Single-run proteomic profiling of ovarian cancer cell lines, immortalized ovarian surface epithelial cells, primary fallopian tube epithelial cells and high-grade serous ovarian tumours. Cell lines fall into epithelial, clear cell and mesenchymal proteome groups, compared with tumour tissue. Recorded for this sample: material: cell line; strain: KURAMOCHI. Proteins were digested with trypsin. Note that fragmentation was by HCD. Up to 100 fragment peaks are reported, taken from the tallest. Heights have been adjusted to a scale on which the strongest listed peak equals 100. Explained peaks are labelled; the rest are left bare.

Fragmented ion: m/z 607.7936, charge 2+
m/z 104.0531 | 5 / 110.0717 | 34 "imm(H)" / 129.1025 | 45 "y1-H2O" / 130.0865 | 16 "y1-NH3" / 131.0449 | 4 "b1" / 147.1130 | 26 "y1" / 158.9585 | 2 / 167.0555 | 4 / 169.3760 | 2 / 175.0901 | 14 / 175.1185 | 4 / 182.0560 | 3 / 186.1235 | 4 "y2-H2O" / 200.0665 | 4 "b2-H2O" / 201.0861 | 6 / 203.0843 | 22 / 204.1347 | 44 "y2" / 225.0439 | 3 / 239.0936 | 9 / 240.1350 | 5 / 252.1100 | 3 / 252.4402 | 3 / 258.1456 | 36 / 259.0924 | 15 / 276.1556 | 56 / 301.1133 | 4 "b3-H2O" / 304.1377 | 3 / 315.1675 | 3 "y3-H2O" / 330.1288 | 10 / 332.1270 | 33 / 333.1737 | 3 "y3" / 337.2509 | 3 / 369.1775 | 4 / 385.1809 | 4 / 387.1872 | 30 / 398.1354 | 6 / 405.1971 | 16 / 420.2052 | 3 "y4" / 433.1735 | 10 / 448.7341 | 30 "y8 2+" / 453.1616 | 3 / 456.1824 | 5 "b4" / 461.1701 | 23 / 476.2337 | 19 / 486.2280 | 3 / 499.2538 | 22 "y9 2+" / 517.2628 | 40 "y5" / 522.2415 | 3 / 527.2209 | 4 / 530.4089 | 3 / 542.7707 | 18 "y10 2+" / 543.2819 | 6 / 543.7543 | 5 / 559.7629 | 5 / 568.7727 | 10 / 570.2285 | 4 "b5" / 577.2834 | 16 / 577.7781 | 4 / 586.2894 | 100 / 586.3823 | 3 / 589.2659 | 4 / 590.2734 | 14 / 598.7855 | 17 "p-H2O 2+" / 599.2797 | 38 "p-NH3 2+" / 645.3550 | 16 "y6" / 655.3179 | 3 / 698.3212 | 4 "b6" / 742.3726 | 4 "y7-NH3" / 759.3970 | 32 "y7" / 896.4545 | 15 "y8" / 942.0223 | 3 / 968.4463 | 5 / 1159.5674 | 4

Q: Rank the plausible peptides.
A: [Carbamyl]-SSTHNKPSEGK
Confidence: confident

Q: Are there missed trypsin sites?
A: None present.

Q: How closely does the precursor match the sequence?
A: The computed m/z is 607.7916; the error is therefore +3.2 ppm.

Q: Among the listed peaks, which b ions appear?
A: b1, b4, b5 and b6.